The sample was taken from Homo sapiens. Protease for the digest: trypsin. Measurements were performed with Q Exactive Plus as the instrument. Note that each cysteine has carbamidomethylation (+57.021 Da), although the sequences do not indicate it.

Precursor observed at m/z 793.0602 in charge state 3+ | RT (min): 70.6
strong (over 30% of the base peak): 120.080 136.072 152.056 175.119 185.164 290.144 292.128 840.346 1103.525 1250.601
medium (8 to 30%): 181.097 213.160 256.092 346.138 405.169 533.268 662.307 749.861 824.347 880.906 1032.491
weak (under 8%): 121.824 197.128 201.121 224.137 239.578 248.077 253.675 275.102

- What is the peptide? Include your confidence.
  {"LVYQIFDTFFAEQIEKDDR": 0.99}

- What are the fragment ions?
  immonium F = 120.080 | y1 = 175.119 | a2 = 185.164 | b2 = 213.160 | y2 = 290.144 | YQ internal = 292.128 | y3 = 405.169 | y4 = 533.268 | y5 = 662.307 | y12++ = 749.861 | y14++ = 880.906 | y8 = 1032.491 | y9 = 1103.525 | y10 = 1250.601

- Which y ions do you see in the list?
  y1, y2, y3, y4, y5, y8, y9, y10, y12 and y14.